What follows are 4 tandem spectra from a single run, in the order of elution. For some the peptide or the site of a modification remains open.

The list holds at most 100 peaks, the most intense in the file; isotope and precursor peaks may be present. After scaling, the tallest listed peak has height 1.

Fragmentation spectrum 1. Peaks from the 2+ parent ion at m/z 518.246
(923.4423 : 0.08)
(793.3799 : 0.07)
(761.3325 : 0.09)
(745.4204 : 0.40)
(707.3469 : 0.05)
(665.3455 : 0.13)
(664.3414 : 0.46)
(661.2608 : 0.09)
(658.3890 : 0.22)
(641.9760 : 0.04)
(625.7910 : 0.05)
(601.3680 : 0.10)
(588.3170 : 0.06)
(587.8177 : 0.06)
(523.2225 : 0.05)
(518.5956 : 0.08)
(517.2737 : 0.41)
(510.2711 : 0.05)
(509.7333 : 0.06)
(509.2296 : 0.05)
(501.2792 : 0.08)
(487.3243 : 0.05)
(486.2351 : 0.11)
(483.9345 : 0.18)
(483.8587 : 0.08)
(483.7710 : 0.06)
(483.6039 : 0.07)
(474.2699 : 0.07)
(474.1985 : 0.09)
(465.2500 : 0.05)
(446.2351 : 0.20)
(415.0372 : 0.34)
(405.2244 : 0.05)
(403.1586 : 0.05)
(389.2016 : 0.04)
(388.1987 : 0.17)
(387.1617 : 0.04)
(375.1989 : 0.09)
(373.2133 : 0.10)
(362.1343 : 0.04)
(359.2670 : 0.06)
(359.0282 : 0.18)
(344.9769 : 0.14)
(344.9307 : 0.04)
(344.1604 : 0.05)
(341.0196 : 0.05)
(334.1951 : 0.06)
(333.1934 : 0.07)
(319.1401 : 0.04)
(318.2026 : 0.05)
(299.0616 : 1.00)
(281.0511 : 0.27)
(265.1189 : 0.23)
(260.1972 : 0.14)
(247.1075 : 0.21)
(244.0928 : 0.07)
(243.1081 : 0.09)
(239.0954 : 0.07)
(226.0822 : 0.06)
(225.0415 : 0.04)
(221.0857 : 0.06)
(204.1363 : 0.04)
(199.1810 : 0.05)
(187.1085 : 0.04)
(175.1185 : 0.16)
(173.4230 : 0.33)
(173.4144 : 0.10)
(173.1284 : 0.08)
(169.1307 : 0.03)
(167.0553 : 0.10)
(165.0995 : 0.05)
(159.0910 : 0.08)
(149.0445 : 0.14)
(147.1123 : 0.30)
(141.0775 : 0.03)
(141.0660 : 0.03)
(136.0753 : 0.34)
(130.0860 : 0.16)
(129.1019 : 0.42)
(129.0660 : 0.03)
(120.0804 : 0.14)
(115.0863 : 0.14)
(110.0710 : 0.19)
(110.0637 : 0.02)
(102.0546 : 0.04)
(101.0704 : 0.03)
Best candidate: AGNEFAAAER, probability 80%
Matched peaks:
- 101.0704: a2
- 102.0546: Imm-E
- 120.0804: Imm-F
- 129.0660: b2
- 175.1185: y1
- 226.0822: b3-NH3
- 243.1081: b3
- 375.1989: y3
- 446.2351: y4
- 509.7333: p-NH3++
- 664.3414: y6
- 665.3455: y6 13C
- 793.3799: y7

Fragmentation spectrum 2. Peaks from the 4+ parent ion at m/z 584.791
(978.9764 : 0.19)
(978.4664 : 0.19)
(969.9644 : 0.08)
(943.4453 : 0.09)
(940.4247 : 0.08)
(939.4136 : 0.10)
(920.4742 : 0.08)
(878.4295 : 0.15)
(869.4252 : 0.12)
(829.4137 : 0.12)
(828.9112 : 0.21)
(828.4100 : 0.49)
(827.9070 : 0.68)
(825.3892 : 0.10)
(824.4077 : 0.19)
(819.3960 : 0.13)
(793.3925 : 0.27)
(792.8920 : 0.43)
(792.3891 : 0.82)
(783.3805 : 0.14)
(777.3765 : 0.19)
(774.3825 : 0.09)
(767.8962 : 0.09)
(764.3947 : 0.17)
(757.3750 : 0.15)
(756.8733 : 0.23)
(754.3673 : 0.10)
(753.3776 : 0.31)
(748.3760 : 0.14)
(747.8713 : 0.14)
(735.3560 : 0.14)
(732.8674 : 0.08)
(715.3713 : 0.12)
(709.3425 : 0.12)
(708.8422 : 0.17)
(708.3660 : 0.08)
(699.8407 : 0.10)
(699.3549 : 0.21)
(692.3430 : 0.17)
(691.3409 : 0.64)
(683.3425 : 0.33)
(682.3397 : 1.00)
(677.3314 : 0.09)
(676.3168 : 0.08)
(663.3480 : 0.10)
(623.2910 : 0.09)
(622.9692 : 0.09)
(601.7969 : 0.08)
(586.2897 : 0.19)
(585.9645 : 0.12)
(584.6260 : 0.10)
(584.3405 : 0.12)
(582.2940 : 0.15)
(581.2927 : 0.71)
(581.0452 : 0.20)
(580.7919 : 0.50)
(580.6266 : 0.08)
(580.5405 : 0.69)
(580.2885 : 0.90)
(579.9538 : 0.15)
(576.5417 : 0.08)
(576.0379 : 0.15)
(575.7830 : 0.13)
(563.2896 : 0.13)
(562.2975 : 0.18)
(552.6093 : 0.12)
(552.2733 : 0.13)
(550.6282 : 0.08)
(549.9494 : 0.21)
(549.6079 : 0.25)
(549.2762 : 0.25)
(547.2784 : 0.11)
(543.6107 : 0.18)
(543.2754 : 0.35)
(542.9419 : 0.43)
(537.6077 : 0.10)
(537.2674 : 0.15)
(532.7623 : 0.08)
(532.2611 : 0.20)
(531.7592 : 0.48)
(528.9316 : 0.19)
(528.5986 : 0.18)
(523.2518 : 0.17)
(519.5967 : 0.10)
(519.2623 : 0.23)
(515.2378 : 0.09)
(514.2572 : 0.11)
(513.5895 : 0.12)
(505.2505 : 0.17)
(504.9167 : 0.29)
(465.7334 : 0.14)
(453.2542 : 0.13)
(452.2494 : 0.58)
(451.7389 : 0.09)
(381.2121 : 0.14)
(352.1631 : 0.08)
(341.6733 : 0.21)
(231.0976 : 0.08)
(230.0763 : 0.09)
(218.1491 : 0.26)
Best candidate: unidentified

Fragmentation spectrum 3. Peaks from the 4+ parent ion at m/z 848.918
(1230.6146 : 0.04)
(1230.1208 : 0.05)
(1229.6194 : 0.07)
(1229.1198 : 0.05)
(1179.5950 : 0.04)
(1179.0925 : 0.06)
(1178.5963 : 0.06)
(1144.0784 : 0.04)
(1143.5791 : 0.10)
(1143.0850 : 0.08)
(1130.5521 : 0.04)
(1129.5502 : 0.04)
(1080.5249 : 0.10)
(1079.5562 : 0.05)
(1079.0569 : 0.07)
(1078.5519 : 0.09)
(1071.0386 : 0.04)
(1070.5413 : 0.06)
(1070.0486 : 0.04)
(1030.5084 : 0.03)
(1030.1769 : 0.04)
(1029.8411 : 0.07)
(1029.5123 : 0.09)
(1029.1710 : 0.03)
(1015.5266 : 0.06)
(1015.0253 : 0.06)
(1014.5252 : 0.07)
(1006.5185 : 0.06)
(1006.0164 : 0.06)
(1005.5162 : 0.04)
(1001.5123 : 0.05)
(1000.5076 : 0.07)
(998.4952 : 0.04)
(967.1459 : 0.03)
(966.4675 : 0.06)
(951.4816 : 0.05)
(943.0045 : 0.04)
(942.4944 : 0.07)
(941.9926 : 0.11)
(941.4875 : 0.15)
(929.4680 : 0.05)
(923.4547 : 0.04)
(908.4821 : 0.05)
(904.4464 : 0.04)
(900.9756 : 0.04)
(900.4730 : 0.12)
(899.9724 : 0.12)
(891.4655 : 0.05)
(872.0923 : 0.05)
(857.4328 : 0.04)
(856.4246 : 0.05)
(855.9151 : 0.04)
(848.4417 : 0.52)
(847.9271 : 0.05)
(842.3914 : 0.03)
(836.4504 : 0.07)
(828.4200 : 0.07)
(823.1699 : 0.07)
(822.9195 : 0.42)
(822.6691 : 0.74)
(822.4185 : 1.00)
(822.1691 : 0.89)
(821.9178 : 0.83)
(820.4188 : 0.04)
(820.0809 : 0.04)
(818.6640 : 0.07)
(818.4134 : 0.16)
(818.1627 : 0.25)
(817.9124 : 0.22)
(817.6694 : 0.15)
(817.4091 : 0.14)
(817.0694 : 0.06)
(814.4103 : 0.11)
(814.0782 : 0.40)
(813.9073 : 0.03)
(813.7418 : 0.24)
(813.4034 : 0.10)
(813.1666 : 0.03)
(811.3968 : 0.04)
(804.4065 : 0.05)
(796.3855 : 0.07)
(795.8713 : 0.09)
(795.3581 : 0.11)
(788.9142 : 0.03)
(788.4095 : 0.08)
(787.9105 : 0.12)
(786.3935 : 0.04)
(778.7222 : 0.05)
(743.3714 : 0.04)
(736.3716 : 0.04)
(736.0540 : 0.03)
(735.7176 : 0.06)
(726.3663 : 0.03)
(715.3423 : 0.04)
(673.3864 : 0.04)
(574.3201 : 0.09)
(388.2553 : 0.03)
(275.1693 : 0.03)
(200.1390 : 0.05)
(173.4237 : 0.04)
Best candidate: unknown

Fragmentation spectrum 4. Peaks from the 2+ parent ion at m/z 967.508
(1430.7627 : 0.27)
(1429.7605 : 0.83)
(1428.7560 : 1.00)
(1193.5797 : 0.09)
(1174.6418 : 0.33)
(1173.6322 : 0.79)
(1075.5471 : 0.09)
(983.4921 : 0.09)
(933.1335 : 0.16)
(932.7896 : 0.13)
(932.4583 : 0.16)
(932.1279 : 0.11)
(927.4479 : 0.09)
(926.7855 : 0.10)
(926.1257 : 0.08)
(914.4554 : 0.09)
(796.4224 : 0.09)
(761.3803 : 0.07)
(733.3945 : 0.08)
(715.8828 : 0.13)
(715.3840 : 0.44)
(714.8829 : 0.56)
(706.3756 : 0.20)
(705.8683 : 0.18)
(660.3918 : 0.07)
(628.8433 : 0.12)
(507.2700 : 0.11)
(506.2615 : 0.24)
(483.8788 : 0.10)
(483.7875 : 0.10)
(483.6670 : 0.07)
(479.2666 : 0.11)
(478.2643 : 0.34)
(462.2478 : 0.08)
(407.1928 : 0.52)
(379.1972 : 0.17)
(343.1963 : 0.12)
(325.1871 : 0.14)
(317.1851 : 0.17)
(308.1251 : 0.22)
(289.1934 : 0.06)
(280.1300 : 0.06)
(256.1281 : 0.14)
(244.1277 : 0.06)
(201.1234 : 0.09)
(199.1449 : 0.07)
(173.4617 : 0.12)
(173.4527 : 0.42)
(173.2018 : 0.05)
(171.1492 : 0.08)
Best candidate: VVSGYPGTPSTEVLETVAK, probability 90%
Formula: C86H140N20O30; Explained intensity: 73%; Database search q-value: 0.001
Matched peaks:
- 171.1492: a2
- 199.1449: b2
- 201.1234: y2-NH3
- 244.1277: int(VSG)
- 256.1281: int(PGT)
- 308.1251: int(SGY)
- 325.1871: b4-H2O
- 343.1963: b4
- 407.1928: int(VSGY)
- 478.2643: a5
- 479.2666: a5 13C
- 506.2615: b5
- 628.8433: y12-H2O++
- 660.3918: y6
- 705.8683: y14-H2O++
- 706.3756: y14-NH3++
- 714.8829: y14++
- 715.3840: y14++ 13C
- 715.8828: y14++ 13C2
- 761.3803: b8
- 796.4224: y15++
- 927.4479: b10-H2O
- 1173.6322: y11
- 1174.6418: y11 13C
- 1428.7560: y14
- 1429.7605: y14 13C
- 1430.7627: y14 13C2

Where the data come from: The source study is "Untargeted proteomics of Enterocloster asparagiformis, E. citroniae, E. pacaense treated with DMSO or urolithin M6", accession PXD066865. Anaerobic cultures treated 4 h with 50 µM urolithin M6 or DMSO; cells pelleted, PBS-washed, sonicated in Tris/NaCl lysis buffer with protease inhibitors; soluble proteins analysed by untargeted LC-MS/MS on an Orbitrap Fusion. Sample details: material: cell lysate; treatment: vehicle (DMSO); time: 4 h. Peptides were generated by digestion with trypsin. The mass spectrometer was Orbitrap Fusion.